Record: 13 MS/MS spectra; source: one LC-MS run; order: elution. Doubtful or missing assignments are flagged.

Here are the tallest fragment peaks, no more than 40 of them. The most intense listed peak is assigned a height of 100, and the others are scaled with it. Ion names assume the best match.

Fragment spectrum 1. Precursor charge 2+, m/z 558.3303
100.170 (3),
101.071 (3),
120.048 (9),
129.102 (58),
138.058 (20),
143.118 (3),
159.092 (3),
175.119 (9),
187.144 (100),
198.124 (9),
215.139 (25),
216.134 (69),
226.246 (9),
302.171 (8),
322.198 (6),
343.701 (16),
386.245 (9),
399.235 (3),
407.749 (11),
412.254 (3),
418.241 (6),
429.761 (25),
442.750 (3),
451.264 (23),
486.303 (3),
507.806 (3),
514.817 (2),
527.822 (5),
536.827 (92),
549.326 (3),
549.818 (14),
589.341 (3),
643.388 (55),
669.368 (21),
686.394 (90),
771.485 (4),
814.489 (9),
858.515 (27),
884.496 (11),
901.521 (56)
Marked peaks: y1 = 175.119, y4 = 418.241, y5 = 589.341, y6 = 686.394, y6++ = 343.701, y7 = 814.489, y7++ = 407.749, y8 = 901.521, y8++ = 451.264, y9++ = 507.806, b2 = 215.139, b3 = 302.171, y6-NH3 = 669.368, y7-NH3++ = 399.235, y8-NH3 = 884.496, y8-NH3++ = 442.750, b4-H2O = 412.254, a2 = 187.144, precursor-H2O++ = 549.326, precursor-NH3++ = 549.818, int SK-H2O = 198.124, int SK = 216.134
Hits:
1. TISKPK[Carbamyl]GSVR (prob. 90%)
Formula: C47H86N16O15
Calculated mass: 1114.6459 Da
Intensity explained: 60%
Observed mass: 1114.646 Da

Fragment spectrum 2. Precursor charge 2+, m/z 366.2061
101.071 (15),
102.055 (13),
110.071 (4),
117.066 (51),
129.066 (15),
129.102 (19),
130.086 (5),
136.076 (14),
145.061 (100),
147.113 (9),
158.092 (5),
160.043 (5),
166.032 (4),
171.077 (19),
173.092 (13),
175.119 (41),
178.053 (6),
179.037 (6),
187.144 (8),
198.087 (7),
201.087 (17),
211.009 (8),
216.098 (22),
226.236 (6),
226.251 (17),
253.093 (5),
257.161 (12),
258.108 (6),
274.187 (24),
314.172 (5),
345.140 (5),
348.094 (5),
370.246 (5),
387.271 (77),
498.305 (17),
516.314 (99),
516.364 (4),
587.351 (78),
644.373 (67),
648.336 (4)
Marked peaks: y1 = 175.119, y2 = 274.187, y3 = 387.271, y4 = 516.314, y5 = 587.351, y6 = 644.373, b2 = 145.061, b3 = 216.098, b4 = 345.140, y1-NH3 = 158.092, y2-NH3 = 257.161, y3-NH3 = 370.246, y4-H2O = 498.305, b3-H2O = 198.087, a2 = 117.066, int GA-CO = 101.071, int GA = 129.066, int AE-CO = 173.092, int AE = 201.087, int GAE = 258.108, int AEL = 314.172, imm(E) = 102.055
Hits:
1. SGAELVR (prob. 99%)
Formula: C30H54N10O11
Calculated mass: 730.3974 Da
Intensity explained: 82%
Observed mass: 730.398 Da

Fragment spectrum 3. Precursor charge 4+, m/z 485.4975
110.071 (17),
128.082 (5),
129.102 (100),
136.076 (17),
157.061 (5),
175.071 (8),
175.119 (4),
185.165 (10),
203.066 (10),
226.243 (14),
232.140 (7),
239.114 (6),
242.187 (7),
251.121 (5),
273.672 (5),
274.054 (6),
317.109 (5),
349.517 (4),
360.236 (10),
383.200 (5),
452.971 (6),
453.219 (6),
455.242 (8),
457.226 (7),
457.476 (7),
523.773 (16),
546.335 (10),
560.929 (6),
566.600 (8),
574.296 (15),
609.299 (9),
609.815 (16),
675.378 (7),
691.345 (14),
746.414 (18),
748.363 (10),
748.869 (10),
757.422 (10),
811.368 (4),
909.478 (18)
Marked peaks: y1 = 175.119, y2 = 232.140, y3 = 360.236, y5 = 546.335, y5++ = 273.672, y6 = 675.378, y7 = 746.414, y8 = 909.478, y8++ = 455.242, y9++ = 523.773, y9+++ = 349.517, y10++ = 574.296, y10+++ = 383.200, y11++ = 609.815, y12++ = 691.345, y13++ = 748.363, y15+++ = 566.600, y16+++ = 609.299, y16++++ = 457.226, b2 = 242.187, int SN[Deamidated]-CO = 175.071, int SN[Deamidated] = 203.066, int TH = 239.114, int SN[Deamidated]N = 317.109, imm(H) = 110.071, imm(Y) = 136.076, y16++++ M+1 = 457.476, y13++ M+1 = 748.869
Hits:
1. LKSN[Deamidated]NYATHYAESVKGR (prob. 60%)
2. LKSNN[Deamidated]YATHYAESVKGR (prob. 40%)
These differ only in where the modification sits.
Observed mass: 1937.961 Da

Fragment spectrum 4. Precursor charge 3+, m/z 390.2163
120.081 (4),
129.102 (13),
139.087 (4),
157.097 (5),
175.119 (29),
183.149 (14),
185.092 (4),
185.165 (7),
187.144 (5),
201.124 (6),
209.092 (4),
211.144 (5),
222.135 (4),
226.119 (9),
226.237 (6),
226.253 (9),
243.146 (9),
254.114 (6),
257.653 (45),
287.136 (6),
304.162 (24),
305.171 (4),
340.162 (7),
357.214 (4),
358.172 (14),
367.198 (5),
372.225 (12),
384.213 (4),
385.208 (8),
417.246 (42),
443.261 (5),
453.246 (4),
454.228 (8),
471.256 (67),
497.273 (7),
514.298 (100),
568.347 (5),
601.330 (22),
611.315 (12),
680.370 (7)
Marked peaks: y1 = 175.119, y2 = 304.162, y3 = 417.246, y4 = 514.298, y4++ = 257.653, y5 = 601.330, b2 = 243.146, b3 = 358.172, b4 = 471.256, y2-NH3 = 287.136, y4-NH3 = 497.273, y6-H2O = 680.370, b2-NH3 = 226.119, b3-H2O = 340.162, b4-H2O = 453.246, b4-NH3 = 454.228, a4 = 443.261, precursor-H2O+++ = 384.213, int PS-CO = 157.097, int LP-CO = 183.149, int PS = 185.092, int LP = 211.144, int KDL = 357.214
Hits:
1. NKDLPSPIER (prob. 99%)
Formula: C50H85N15O17
Calculated mass: 1167.6248 Da
Intensity explained: 79%
Observed mass: 1167.627 Da

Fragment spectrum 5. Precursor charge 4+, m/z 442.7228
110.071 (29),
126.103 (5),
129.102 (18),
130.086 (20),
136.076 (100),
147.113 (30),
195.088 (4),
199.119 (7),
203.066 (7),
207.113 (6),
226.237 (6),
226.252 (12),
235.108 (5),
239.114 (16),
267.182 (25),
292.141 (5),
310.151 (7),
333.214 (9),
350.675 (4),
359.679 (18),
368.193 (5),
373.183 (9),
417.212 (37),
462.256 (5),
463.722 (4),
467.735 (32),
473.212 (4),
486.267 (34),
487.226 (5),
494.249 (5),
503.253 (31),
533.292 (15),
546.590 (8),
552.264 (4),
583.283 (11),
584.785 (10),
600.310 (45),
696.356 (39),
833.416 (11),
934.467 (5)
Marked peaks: y1 = 147.113, y3 = 333.214, y4 = 462.256, y5 = 533.292, y6 = 696.356, y7 = 833.416, y7++ = 417.212, y8 = 934.467, y8++ = 467.735, y9++ = 503.253, y10++ = 584.785, b4 = 486.267, b5 = 600.310, y1-NH3 = 130.086, y9-H2O++ = 494.249, b2-H2O = 267.182, b5-NH3 = 583.283, b6-H2O++ = 373.183, a1 = 129.102, int YA-CO = 207.113, int YA = 235.108, int TH = 239.114, int ATH-H2O = 292.141, int ATH = 310.151, int YATH = 473.212, imm(H) = 110.071, imm(Y) = 136.076
Hits:
1. [Carbamyl]-LKSNNYATHYAESVK (prob. 85%)
Formula: C77H118N22O26
Calculated mass: 1766.8588 Da
Intensity explained: 86%
Observed mass: 1766.862 Da

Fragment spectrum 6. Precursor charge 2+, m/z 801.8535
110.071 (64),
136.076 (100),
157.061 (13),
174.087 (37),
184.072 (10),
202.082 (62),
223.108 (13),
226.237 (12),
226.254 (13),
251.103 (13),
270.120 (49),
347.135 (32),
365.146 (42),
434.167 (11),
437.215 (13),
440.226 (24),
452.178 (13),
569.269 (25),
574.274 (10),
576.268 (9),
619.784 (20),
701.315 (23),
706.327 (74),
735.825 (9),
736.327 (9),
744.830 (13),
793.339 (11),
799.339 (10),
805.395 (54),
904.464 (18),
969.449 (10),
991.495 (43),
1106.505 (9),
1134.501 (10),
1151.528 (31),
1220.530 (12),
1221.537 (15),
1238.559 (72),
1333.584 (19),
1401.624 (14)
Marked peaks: y2 = 270.120, y4 = 440.226, y5 = 569.269, y6 = 706.327, y7 = 805.395, y8 = 904.464, y9 = 991.495, y10 = 1151.528, y10++ = 576.268, y11 = 1238.559, y11++ = 619.784, y12 = 1401.624, y12++ = 701.315, y13++ = 744.830, b2 = 202.082, b3 = 365.146, b4 = 452.178, b12 = 1333.584, b13++ = 735.825, y10-NH3 = 1134.501, y11-NH3 = 1221.537, b2-H2O = 184.072, b3-H2O = 347.135, b4-H2O = 434.167, a2 = 174.087, precursor-NH3++ = 793.339, int SY-CO = 223.108, int SY = 251.103, int HEGL = 437.215, imm(H) = 110.071, imm(Y) = 136.076, b13++ M+1 = 736.327
Hits:
1. NSYSC[Carbamidomethyl]SVVHEGLHN (prob. 99%)
Formula: C66H99N21O24S
Calculated mass: 1601.6893 Da
Intensity explained: 92%
Observed mass: 1601.692 Da

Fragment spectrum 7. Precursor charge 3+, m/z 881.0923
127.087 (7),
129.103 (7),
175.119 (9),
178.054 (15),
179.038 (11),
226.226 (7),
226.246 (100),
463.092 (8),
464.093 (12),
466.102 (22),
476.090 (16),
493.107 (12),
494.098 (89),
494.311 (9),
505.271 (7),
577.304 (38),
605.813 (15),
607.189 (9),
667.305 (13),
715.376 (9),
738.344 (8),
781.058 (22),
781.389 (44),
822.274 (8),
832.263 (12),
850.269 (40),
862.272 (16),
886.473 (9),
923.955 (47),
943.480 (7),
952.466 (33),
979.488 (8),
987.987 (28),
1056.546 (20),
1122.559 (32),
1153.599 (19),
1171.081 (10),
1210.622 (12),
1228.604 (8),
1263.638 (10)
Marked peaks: y1 = 175.119, y8 = 886.473, y10 = 1056.546, y11 = 1153.599, y11++ = 577.304, y12 = 1210.622, y12++ = 605.813, y20++ = 923.955, y21++ = 952.466, y22++ = 987.987, y25++ = 1122.559, y26++ = 1171.081, b8 = 667.305, b9 = 738.344, y13-H2O = 1263.638, y17-H2O++ = 781.389
Hits:
1. GEGGPP[Oxidation]GVAGPP[Oxidation]GGSGPAGPP[Oxidation]GP[Oxidation]QGVKGER (prob. 35%)
Observed mass: 2640.255 Da

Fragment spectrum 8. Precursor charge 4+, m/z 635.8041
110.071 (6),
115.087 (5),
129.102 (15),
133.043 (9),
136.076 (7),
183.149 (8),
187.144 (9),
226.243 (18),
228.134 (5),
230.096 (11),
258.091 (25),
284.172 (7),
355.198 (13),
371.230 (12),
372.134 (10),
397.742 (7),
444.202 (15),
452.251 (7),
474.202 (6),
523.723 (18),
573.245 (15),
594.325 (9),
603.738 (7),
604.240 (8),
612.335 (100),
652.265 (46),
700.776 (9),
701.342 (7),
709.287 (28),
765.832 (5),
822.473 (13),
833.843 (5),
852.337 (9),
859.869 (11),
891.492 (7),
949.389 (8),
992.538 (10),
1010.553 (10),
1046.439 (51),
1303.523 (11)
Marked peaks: y2 = 284.172, y3 = 444.202, y4 = 573.245, y5 = 701.342, y6 = 852.337, y7 = 949.389, y8 = 1046.439, y8++ = 523.723, y9++ = 603.738, y10 = 1303.523, y10++ = 652.265, y11++ = 709.287, y12++ = 765.832, y14++ = 859.869, b3 = 371.230, b6 = 612.335, b7++ = 355.198, b8 = 822.473, b10 = 1010.553, y1-H2O = 129.102, y11-NH3++ = 700.776, b6-H2O = 594.325, b9-H2O = 891.492, b10-H2O = 992.538, int IN = 228.134, int PC[Carbamidomethyl]-CO = 230.096, int PC[Carbamidomethyl] = 258.091, int NPC[Carbamidomethyl] = 372.134, int PSGPI = 452.251, int PPC[Trioxidation]K = 474.202, imm(H) = 110.071, imm(C(cam)) = 133.043, y9++ M+1 = 604.240
Hits:
1. KLEPSGPISTINPC[Carbamidomethyl]PPC[Trioxidation]KEC[Carbamidomethyl]HK (prob. 90%)
Formula: C106H174N30O36S3
Calculated mass: 2539.1869 Da
Intensity explained: 90%
Observed mass: 2539.187 Da

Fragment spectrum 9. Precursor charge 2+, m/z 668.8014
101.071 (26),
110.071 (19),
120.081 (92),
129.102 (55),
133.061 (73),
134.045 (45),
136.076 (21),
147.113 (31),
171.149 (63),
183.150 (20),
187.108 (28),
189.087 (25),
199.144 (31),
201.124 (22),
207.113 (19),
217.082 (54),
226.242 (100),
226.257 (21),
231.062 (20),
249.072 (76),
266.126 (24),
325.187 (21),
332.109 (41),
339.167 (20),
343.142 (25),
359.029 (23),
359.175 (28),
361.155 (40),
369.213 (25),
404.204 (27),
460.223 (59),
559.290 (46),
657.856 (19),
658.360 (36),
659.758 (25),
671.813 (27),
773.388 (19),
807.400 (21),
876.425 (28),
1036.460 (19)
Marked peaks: y1 = 134.045, y2 = 249.072, b2 = 201.124, b3 = 361.155, b4 = 460.223, b5 = 559.290, b6 = 658.360, b7 = 773.388, y2-H2O = 231.062, b3-H2O = 343.142, int SED = 332.109, int C[Carbamidomethyl]VV = 359.175
Hits:
1. VTC[Carbamidomethyl]VVVDVSEDD (prob. 99%)
Formula: C54H89N13O24S
Calculated mass: 1335.5864 Da
Intensity explained: 32%
Observed mass: 1335.588 Da

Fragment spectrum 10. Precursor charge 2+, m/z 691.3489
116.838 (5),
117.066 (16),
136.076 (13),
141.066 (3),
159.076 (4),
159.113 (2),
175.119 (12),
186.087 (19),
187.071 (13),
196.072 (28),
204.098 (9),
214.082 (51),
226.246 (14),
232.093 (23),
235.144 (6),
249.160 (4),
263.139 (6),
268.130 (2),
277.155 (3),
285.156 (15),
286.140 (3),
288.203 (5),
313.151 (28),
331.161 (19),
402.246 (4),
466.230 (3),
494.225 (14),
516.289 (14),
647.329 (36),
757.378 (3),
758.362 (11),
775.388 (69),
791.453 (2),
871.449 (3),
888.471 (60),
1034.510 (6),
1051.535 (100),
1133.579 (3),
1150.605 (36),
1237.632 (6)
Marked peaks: y1 = 175.119, y2 = 288.203, y3 = 402.246, y4 = 516.289, y5 = 647.329, y6 = 775.388, y7 = 888.471, y8 = 1051.535, y9 = 1150.605, y10 = 1237.632, b2 = 232.093, b3 = 331.161, b4 = 494.225, y6-NH3 = 758.362, y7-NH3 = 871.449, y8-NH3 = 1034.510, y9-NH3 = 1133.579, b2-H2O = 214.082, b3-H2O = 313.151, a1 = 117.066, a2 = 204.098, a4 = 466.230, int VY-CO = 235.144, int YL-CO = 249.160, int VY = 263.139, int YL = 277.155, imm(Y) = 136.076
Hits:
1. [Carbamidomethyl]-SSVYLQMNNLR (prob. 85%)
Formula: C58H96N18O19S
Calculated mass: 1380.6820 Da
Intensity explained: 83%
Observed mass: 1380.683 Da

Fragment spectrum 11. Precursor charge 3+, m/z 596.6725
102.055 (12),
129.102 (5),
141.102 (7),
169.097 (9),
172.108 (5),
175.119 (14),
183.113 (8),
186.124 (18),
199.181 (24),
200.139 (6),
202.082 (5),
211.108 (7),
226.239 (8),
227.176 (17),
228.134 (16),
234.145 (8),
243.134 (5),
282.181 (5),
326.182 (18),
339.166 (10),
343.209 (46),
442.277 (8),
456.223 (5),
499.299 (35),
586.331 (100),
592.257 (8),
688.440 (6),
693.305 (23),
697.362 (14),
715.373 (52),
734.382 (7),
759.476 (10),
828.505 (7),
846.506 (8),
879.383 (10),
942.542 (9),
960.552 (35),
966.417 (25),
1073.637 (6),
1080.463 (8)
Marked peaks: y1 = 175.119, y3 = 343.209, y3++ = 172.108, y4 = 442.277, y5 = 499.299, y6 = 586.331, y7 = 715.373, b2 = 227.176, b5 = 688.440, b6 = 759.476, b7 = 846.506, b8 = 960.552, b9 = 1073.637, y3-NH3 = 326.182, y7-H2O = 697.362, b7-H2O = 828.505, b8-H2O = 942.542, a2 = 199.181, int PA-CO = 141.102, int PA = 169.097, int NL-CO = 200.139, int SN = 202.082, int NL = 228.134, int LE = 243.134, imm(E) = 102.055
Hits:
1. LLIK[Carbamidomethyl]YASNLESGVPAR (prob. 70%)
Observed mass: 1786.996 Da

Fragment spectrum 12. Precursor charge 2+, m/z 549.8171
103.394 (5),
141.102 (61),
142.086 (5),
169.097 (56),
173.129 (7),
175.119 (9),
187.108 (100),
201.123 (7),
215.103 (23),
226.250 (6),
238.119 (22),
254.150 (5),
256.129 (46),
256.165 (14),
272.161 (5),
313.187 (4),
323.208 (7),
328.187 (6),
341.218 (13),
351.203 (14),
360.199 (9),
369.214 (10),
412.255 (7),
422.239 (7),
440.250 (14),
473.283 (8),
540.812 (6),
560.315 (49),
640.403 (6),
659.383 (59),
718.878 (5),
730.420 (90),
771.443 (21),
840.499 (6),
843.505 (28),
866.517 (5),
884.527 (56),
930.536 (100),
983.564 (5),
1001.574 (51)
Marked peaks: y1 = 175.119, y3 = 360.199, y4 = 473.283, y5 = 560.315, y6 = 659.383, y7 = 730.420, y8 = 843.505, y9 = 930.536, y10 = 1001.574, b2 = 169.097, b3 = 256.129, b4 = 369.214, b5 = 440.250, y10-H2O = 983.564, b3-H2O = 238.119, b4-H2O = 351.203, b5-H2O = 422.239, a2 = 141.102, a4 = 341.218, a5 = 412.255, precursor-H2O++ = 540.812, int SL-CO = 173.129, int VS = 187.108, int SL = 201.123, int ASL-H2O = 254.150, int ASL = 272.161
Hits:
1. PASLAVSLGQR (prob. 99%)
Formula: C47H83N15O15
Calculated mass: 1097.6193 Da
Intensity explained: 82%
Observed mass: 1097.620 Da

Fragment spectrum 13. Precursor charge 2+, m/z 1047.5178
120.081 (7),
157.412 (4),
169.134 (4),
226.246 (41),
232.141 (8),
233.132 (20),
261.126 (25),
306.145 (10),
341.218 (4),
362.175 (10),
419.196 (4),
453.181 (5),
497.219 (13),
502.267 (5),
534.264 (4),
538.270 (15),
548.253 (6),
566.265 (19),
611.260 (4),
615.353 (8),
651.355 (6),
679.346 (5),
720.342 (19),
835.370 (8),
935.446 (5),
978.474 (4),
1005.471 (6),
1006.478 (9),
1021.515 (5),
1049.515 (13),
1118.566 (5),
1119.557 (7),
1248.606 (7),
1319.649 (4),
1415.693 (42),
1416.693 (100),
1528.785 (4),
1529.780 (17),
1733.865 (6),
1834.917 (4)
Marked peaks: y2 = 232.141, y5 = 534.264, y6 = 720.342, y7 = 835.370, y9 = 1005.471, y10 = 1118.566, y13 = 1415.693, y14 = 1528.785, b2 = 261.126, b3 = 362.175, b4 = 419.196, b5 = 566.265, b6 = 679.346, b5-CH4SO = 502.267, b5-H2O = 548.253, b6-CH4SO = 615.353, a2 = 233.132, a5 = 538.270, a6 = 651.355, int TGF = 306.145, imm(F) = 120.081
Hits:
1. M[Oxidation]ITGFLPAEIAVDWTSNGR (prob. 99%)
Formula: C93H144N24O29S
Calculated mass: 2093.0252 Da
Intensity explained: 48%
Observed mass: 2093.021 Da

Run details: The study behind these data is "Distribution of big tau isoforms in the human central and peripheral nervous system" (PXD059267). Sample from Homo sapiens. The study maps the distribution of big tau, a longer tau isoform containing exon 4a-long of MAPT, across human central and peripheral nervous tissues by mass spectrometry. These runs analyse tryptic digests of human spinal cord, sciatic nerve and brain tissue to confirm the big tau sequence. Tissue homogenates; tau immunoprecipitated with antibody cocktail, reduced/alkylated, on-bead trypsin digestion, HLB desalting; nanoLC C18 (HSS T3) 55 min gradient on Orbitrap Exploris 480, positive mode DDA with HCD. Conditions of this sample: material: spinal cord. Protease used: trypsin. Run on Orbitrap Exploris 480, fragmented with HCD.